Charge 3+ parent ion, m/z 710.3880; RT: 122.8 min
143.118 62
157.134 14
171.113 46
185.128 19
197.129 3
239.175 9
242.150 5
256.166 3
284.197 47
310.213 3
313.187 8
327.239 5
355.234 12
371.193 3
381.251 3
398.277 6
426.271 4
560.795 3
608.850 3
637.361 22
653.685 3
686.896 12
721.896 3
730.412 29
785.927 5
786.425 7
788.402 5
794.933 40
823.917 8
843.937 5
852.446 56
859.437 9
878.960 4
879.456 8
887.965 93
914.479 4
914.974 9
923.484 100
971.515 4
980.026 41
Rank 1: GILAADESVGTMGNRLQRIK, 0.90
Modified residues: none
Chemical formula: C89H157N29O29S
Share of listed intensity explained: 93%
Cleavages seen: 9 of 19
From protein: Fructose-bisphosphate aldolase B (ALDOB, P05062)
Taxon: Homo sapiens
Fragment annotation:
608.850	y10++
637.361	y11++
686.896	y12++
730.412	y13++
794.933	y14++
852.446	y15++
887.965	y16++
923.484	y17++
980.026	y18++
653.685	y18+++
171.113	b2+
284.197	b3+
355.234	b4+
426.271	b5+
721.896	y13-NH3++
785.927	y14-H2O++
786.425	y14-NH3++
843.937	y15-NH3++
878.960	y16-H2O++
879.456	y16-NH3++
914.479	y17-H2O++
914.974	y17-NH3++
971.515	y18-NH3++
143.118	a2+
327.239	a4+
398.277	a5+
157.134	internal-LA-CO
185.128	internal-LA
242.150	internal-LQ
256.166	internal-LAA
371.193	internal-LAAD

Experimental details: The material is from Homo sapiens. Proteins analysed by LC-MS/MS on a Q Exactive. The sample: method: Q Exactive, LC-MS/MS. Enzyme: trypsin. Fragmentation method: HCD.